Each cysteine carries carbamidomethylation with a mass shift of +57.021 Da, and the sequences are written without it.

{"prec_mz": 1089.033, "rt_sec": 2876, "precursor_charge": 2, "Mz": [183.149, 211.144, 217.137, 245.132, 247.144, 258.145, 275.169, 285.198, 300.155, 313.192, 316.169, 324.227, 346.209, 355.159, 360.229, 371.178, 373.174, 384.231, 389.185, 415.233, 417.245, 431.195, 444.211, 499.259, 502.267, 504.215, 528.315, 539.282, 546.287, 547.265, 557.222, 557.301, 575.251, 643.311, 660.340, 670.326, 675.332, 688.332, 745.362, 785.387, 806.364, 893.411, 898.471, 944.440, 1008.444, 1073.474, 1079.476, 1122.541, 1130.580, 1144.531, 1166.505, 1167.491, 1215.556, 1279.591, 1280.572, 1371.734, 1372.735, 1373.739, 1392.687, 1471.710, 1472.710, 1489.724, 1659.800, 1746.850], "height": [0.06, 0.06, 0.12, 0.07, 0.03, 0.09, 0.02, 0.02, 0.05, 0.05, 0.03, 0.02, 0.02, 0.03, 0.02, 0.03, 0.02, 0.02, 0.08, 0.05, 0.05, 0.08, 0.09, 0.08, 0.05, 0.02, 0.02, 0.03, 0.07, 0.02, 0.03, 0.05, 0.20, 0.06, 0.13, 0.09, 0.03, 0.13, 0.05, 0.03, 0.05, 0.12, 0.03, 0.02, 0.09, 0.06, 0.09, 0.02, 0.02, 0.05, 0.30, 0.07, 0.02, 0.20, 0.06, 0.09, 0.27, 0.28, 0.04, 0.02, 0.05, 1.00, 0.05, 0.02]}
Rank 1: MLADSGLPIISADSMEEAAQK - 99%
Chemical formula: C91H153N23O34S2
Calculated monoisotopic mass: 2176.0392 Da
Bonds covered: 18 of 20
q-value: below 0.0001
Observed mass: 2176.051 Da
Marked peaks: y2+ = 275.169 | y3+ = 346.209 | y4+ = 417.245 | y5+ = 546.287 | y6+ = 675.332 | y7+ = 806.364 | y8+ = 893.411 | y9+ = 1008.444 | y10+ = 1079.476 | y11+ = 1166.505 | y12+ = 1279.591 | y13+ = 1392.687 | y14+ = 1489.724 | y14++ = 745.362 | y16+ = 1659.800 | y17+ = 1746.850 | b2+ = 245.132 | b3+ = 316.169 | b4+ = 431.195 | b6+ = 575.251 | b7+ = 688.332 | b8+ = 785.387 | b9+ = 898.471 | y2-NH3+ = 258.145 | y14-H2O+ = 1471.710 | y14-NH3+ = 1472.710 | b7-H2O+ = 670.326 | a2+ = 217.137 | a7+ = 660.340 | internal LP-CO = 183.149 | internal LP = 211.144 | internal LAD = 300.155 | internal LPI = 324.227 | internal DSGL = 373.174

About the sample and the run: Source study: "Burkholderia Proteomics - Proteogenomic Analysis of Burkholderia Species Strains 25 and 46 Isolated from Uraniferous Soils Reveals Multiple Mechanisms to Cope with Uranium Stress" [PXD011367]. The origin of the sample is Burkholderia sp. H5.7(2011). Sample details: strain: SRS-46; genome: SAMN08567954; material: cells; treatment: untreated (no uranium); dose: 0 µM uranium; time: 1 day; medium: 4 M medium with 0.04% yeast extract. Peptides were generated by digestion with trypsin. Measured on Q Exactive.